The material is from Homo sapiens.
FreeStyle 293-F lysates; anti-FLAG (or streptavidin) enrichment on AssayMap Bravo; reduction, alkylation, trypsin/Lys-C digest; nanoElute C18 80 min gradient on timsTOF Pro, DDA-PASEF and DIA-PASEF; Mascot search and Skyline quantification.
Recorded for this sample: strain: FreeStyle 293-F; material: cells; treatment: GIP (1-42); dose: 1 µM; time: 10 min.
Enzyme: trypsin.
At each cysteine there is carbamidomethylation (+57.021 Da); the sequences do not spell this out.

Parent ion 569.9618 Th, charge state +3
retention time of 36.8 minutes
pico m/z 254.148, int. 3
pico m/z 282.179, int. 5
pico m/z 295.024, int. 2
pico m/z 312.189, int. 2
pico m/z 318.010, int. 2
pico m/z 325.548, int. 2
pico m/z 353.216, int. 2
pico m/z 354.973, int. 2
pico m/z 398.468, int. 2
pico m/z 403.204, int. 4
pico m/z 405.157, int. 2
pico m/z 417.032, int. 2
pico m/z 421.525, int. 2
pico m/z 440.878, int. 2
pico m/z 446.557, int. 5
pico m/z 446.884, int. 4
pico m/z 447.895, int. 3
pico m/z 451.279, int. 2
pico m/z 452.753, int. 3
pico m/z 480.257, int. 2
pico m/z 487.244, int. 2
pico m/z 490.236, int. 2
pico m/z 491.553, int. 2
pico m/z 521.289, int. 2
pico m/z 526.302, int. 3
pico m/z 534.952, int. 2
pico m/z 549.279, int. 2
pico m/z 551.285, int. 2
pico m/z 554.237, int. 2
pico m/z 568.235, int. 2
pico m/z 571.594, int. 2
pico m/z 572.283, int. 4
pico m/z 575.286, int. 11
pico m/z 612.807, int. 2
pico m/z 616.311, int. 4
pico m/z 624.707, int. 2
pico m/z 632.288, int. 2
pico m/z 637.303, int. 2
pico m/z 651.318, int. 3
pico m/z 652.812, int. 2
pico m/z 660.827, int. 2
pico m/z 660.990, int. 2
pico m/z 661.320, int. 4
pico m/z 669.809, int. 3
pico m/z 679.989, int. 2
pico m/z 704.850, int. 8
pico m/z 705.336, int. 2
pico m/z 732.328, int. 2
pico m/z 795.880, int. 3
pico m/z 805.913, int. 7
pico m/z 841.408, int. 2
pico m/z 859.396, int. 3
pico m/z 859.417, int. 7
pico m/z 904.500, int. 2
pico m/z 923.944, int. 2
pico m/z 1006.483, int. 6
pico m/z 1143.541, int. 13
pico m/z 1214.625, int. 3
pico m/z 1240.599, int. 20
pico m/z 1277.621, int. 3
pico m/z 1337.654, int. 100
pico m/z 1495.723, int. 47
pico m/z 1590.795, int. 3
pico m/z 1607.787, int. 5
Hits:
#1 VLSAPPHFHFGQTNR | 99%
PTMs: none | Precursor mass error: -0.3 ppm | Backbone bonds with an ion: 8 of 14 | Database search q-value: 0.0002 | Protein: Elongation factor 1-gamma (EEF1G, P26641) | Position in protein: 31-45 | Order not shown by the fragments: V1-L2, H9-F10, G11-R15
Fragment matches:
- y5, 575.286
- y7, 859.417
- y8, 1006.483
- y9, 1143.541
- y9(2+), 572.283
- y10, 1240.599
- y11, 1337.654
- y12(2+), 704.850
- y13, 1495.723
- y6-17, 705.336
- y7-18, 841.408
- y11-17(2+), 660.827
- y14-18, 1590.795
- b3-18, 282.179
- b4-18, 353.216
- b12-17(2+), 651.318